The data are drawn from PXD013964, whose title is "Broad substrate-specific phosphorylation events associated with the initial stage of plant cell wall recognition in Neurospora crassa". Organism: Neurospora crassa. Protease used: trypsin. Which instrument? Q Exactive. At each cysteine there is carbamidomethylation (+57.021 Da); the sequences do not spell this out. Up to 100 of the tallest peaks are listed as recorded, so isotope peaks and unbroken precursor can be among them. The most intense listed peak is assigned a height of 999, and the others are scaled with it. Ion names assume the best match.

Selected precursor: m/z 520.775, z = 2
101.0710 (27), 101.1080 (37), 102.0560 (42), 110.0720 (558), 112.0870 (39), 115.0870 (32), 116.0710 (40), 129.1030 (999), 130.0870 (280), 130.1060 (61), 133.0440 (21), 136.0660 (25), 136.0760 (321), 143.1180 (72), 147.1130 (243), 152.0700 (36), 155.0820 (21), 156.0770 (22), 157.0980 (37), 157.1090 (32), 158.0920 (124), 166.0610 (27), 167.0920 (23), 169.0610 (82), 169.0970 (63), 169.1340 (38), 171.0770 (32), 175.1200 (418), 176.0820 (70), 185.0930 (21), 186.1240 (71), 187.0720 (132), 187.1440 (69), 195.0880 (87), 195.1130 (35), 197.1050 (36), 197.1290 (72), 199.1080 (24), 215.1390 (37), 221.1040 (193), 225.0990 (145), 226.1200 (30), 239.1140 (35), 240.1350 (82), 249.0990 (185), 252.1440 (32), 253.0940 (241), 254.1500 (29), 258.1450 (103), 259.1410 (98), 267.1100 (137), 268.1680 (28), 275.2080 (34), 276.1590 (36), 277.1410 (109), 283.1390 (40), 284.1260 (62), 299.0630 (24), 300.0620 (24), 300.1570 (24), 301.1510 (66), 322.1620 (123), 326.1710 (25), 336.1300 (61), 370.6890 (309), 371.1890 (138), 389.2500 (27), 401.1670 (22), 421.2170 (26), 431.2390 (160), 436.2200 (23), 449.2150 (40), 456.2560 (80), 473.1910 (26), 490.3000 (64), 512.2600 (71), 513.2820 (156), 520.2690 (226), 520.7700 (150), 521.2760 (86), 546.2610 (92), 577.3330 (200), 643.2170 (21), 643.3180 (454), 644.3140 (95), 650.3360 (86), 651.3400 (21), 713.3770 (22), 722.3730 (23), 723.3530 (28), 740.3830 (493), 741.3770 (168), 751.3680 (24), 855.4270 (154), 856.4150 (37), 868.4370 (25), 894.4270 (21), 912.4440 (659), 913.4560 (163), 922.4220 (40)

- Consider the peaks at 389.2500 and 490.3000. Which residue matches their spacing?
  Difference 101.0500, in line with threonine (T) (residue mass 101.0477).

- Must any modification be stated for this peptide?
  Modifications to report: none.

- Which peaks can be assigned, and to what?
  - y1, 175.1200
- y3, 389.2500
- y4, 490.3000
- y5, 577.3330
- y6, 740.3830
- y7, 855.4270
- y8, 912.4440
- b2, 186.1240
- b3, 301.1510
- y1-18, 157.1090
- y1-17, 158.0920
- y2-17, 259.1410
- y6-18, 722.3730
- y8-18, 894.4270
- b2-17, 169.0970
- b3-18, 283.1390
- b3-17, 284.1260
- a1, 101.1080
- precursor-17^2, 512.2600
- precursor^2, 520.7700
- imm. R-17, 112.0870
- imm. Y, 136.0760
- precursor^2+i, 521.2760

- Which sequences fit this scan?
  KGDYSTITR (confidence 99%)